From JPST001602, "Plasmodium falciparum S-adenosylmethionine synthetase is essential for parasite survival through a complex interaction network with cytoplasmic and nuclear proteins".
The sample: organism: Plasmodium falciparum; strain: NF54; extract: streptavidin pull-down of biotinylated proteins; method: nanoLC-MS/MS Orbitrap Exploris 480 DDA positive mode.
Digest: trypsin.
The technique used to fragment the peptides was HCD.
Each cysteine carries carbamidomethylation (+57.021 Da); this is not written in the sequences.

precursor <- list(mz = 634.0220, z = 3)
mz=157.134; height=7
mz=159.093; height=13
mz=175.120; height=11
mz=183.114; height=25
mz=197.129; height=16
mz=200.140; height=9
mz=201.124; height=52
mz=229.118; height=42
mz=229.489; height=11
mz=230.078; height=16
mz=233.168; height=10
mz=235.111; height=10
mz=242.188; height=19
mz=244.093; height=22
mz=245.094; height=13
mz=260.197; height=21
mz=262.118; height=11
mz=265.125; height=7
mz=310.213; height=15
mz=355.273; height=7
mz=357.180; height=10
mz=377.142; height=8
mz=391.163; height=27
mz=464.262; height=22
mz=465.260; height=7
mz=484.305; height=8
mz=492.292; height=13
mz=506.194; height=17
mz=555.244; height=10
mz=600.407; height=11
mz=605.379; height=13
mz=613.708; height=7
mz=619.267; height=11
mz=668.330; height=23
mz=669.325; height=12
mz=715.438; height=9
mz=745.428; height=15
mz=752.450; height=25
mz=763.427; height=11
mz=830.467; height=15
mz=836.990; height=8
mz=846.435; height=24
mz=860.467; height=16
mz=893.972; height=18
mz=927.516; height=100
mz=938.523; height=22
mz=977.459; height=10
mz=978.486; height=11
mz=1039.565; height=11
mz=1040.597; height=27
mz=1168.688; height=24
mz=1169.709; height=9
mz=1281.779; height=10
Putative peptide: LDFNEIKLPDDINILK (confidence 0.99)
Elemental formula: C87H142N20O27 | Calculated monoisotopic mass: 1899.0353 Da | Error: +4.6 ppm | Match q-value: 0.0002 | Neutral mass: 1899.044 Da | Order taken from the database: F3-E5, I12-I14, L15-K16
Peaks accounted for:
mz=157.134; height=7; ann=unassigned
mz=159.093; height=13; ann=unassigned
mz=175.120; height=11; ann=unassigned
mz=183.114; height=25; ann=unassigned
mz=197.129; height=16; ann=unassigned
mz=200.140; height=9; ann=unassigned
mz=201.124; height=52; ann=a(2)
mz=229.118; height=42; ann=b(2)
mz=229.489; height=11; ann=unassigned
mz=230.078; height=16; ann=unassigned
mz=233.168; height=10; ann=unassigned
mz=235.111; height=10; ann=unassigned
mz=242.188; height=19; ann=y(2)-H2O
mz=244.093; height=22; ann=internal NE
mz=245.094; height=13; ann=unassigned
mz=260.197; height=21; ann=y(2)
mz=262.118; height=11; ann=internal FN
mz=265.125; height=7; ann=unassigned
mz=310.213; height=15; ann=unassigned
mz=355.273; height=7; ann=y(3)-H2O
mz=357.180; height=10; ann=internal NEI
mz=377.142; height=8; ann=unassigned
mz=391.163; height=27; ann=internal FNE
mz=464.262; height=22; ann=y(8)^2
mz=465.260; height=7; ann=unassigned
mz=484.305; height=8; ann=unassigned
mz=492.292; height=13; ann=unassigned
mz=506.194; height=17; ann=unassigned
mz=555.244; height=10; ann=internal PDDIN
mz=600.407; height=11; ann=y(5)
mz=605.379; height=13; ann=unassigned
mz=613.708; height=7; ann=unassigned
mz=619.267; height=11; ann=b(5)
mz=668.330; height=23; ann=internal PDDINI
mz=669.325; height=12; ann=unassigned
mz=715.438; height=9; ann=y(6)
mz=745.428; height=15; ann=unassigned
mz=752.450; height=25; ann=unassigned
mz=763.427; height=11; ann=unassigned
mz=830.467; height=15; ann=y(7)
mz=836.990; height=8; ann=unassigned
mz=846.435; height=24; ann=unassigned
mz=860.467; height=16; ann=b(7)
mz=893.972; height=18; ann=y(15)^2
mz=927.516; height=100; ann=y(8)
mz=938.523; height=22; ann=unassigned
mz=977.459; height=10; ann=unassigned
mz=978.486; height=11; ann=unassigned
mz=1039.565; height=11; ann=unassigned
mz=1040.597; height=27; ann=y(9)
mz=1168.688; height=24; ann=y(10)
mz=1169.709; height=9; ann=unassigned
mz=1281.779; height=10; ann=y(11)